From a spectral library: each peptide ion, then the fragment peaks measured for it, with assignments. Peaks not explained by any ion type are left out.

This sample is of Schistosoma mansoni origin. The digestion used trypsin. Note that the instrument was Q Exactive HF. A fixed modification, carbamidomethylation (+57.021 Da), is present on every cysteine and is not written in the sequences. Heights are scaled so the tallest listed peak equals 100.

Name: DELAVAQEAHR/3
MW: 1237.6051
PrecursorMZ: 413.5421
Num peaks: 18
86.10 100 imm L/I
88.04 10 a1+
102.06 14 imm E
110.07 11 imm H
143.12 27 AV-CO internal
157.13 12 LA-CO internal
171.11 14 AV internal
175.12 27 y1+
185.13 16 LA internal
217.08 44 a2+
245.08 27 b2+
312.18 7 y2+
383.21 19 y3+
512.26 40 y4+
623.29 8 y5-NH3+
640.31 33 y5+
711.35 90 y6+
810.42 22 y7+
How sure: 99%

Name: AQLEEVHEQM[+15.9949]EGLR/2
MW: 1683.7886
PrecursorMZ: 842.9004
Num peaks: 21
175.12 15 y1+
183.08 19 b2-NH3+
200.10 58 b2+
288.20 5 y2+
313.19 20 b3+
345.22 14 y3+
372.18 12 LEE internal
442.23 6 b4+
557.30 5 y5-CH4SO+
685.37 9 y6-CH4SO+
749.36 7 y6+
807.40 5 b7+
814.41 51 y7-CH4SO+
878.40 20 y7+
951.46 100 y8-CH4SO+
1015.46 41 y8+
1050.53 47 y9-CH4SO+
1114.53 8 y9+
1179.57 28 y10-CH4SO+
1243.57 7 y10+
1421.71 8 y12-CH4SO+
How sure: 99%